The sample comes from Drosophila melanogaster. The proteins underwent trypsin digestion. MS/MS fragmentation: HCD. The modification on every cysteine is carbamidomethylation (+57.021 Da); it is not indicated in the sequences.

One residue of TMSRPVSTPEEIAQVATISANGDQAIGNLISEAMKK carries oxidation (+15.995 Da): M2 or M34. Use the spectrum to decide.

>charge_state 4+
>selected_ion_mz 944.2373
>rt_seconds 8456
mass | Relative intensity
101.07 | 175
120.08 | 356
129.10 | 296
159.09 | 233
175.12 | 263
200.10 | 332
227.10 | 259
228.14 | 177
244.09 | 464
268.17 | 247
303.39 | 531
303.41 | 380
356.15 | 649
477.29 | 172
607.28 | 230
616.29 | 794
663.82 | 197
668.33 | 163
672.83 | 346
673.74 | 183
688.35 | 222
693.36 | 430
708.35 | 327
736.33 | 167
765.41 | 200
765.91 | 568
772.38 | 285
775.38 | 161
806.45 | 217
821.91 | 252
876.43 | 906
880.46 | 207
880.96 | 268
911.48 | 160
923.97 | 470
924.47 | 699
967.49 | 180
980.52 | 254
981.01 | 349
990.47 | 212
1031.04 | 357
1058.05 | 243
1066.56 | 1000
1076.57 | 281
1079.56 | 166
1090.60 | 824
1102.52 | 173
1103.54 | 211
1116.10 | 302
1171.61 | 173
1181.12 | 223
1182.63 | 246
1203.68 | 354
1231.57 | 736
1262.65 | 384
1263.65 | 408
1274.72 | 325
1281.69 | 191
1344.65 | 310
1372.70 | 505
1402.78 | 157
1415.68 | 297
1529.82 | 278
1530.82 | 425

b8 at 876.43, y21^2 at 1066.56 and y10 at 1090.60 will fit M2 but will not fit M34. The modification resides on M2; written in full, TM[Oxidation]SRPVSTPEEIAQVATISANGDQAIGNLISEAMKK.

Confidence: 99%
Annotated peaks: 101.07 imm. Q, 129.10 y1-H2O, 200.10 int AQ, 227.10 int PE, 228.14 int QV, 244.09 int DQ, 356.15 int PEE, 477.29 y4, 607.28 b11-H2O^2, 616.29 b11^2, 663.82 b12-H2O^2, 668.33 int PEEIAQ, 672.83 b12^2, 688.35 b6, 693.36 y6, 708.35 b13^2, 772.38 b14^2, 775.38 b7, 806.45 y7, 821.91 b15^2, 876.43 b8, 880.46 y17^2, 880.96 y17^2 M+1, 923.97 y18^2, 924.47 y18^2 M+1, 980.52 y19^2, 981.01 y19^2 M+1, 1031.04 y20^2, 1058.05 y21-NH3^2, 1066.56 y21^2, 1090.60 y10, 1102.52 b10, 1116.10 y22^2, 1171.61 y23-NH3^2, 1203.68 y11, 1231.57 b11, 1274.72 y12, 1344.65 b12, 1402.78 y13, 1415.68 b13